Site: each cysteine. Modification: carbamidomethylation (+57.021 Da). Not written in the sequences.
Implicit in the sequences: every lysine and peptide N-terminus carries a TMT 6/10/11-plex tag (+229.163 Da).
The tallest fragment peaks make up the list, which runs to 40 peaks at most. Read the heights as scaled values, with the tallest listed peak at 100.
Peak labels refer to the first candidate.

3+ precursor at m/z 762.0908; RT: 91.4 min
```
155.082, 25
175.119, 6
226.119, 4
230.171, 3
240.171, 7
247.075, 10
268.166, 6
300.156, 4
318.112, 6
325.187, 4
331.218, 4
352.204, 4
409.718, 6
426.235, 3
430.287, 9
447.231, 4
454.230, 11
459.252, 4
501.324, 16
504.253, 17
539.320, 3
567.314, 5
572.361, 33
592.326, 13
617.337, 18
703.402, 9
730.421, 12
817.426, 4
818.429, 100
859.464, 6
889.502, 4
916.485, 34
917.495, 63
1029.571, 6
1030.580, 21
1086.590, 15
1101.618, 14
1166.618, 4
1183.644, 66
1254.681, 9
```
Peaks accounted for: 818.429 (b6), 1183.644 (y12), 917.495 (b7), 916.485 (y9), 572.361 (b4), 155.082 (int(PG)), 1030.580 (b8), 617.337 (y6), 504.253 (y5), 501.324 (b3), 1086.590 (y11), 1101.618 (b9), 592.326 (y12^2), 730.421 (y7), 454.230 (int(PGIGE)), 247.075 (int(MD)), 1254.681 (y13), 430.287 (b2), 703.402 (b5), 1029.571 (y10), 859.464 (y8), 175.119 (y1), 268.166 (int(PGI)), 318.112 (int(AMD)), 567.314 (int(PGIGEI)), 1166.618 (y12-NH3), 889.502 (a7), 331.218 (b1), 300.156 (int(IGE)), 325.187 (int(PGIG)), 447.231 (y4), 226.119 (int(APG)), 230.171 (whole tag)
Sequence: TVAAMDVLAPGIGEIIGGSQR, probability 0.99
Mods: only the fixed ones
Monoisotopic mass: 2283.2460 Da
Error: +2.0 ppm
Share of listed intensity explained: 95%
Precursor neutral mass: 2283.251 Da
Stretches of unproven order: G18-Q20

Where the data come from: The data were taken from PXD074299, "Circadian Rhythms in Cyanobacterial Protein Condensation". Species of origin: Synechococcus elongatus PCC 7942 = FACHB-805. Experimental condition: strain: PCC 7942; time: dawn; extract: soluble supernatant fraction. The digestion used trypsin. Mass spectrometer Orbitrap Fusion Lumos, fragmentation HCD.